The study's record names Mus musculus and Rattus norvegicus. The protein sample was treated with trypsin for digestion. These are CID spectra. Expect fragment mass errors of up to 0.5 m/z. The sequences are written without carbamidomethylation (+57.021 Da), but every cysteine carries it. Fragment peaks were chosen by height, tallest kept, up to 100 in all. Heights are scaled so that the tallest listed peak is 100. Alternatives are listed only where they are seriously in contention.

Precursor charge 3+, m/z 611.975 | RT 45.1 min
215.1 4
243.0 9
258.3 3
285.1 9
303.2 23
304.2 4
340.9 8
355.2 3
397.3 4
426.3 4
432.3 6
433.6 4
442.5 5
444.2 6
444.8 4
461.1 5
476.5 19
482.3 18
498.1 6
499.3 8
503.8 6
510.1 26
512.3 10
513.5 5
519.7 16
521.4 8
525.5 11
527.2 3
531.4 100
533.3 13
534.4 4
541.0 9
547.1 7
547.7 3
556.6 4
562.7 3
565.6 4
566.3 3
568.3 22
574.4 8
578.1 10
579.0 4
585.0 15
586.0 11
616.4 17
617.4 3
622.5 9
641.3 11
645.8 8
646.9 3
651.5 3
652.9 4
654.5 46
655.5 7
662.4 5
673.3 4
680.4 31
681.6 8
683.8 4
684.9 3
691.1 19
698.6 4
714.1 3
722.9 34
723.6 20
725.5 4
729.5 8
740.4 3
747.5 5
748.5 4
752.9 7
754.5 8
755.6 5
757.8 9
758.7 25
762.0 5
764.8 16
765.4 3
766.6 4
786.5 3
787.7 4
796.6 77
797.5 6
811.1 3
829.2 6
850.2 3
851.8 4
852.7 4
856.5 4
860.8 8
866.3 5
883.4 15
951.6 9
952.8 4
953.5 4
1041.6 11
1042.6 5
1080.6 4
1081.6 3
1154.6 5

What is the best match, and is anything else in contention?
LEFHNIETGIM[Oxidation]TEKR
Confidence in the match: very high, 99%

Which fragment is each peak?
531.4 is y13³⁺ | 796.6 is y13²⁺ | 654.5 is y11²⁺ | 722.9 is y12²⁺ | 680.4 is y5 | 303.2 is y2 | 476.5 is y8²⁺ | 482.3 is y12³⁺ | 883.4 is b7 | 533.3 is y4 | 1041.6 is b9 | 641.3 is b5 | 512.3 is b9-H2O²⁺ | 578.1 is b10²⁺ | 541.0 is y9²⁺ | 243.0 is b2 | 757.8 is b13-NH3²⁺ or b13-H2O²⁺ | 951.6 is y8 | 340.9 is y5²⁺ | 574.4 is y14³⁺ | 754.5 is b6 | 521.4 is b9²⁺ | 681.6 is y5 isotope | 432.3 is y3 | 1042.6 is b9 isotope | 755.6 is b6 isotope | 1154.6 is b10 | 215.1 is a2 | 534.4 is y4 isotope | 527.2 is b4

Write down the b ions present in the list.
b2, b4, b5, b6, b7, b9 and b10.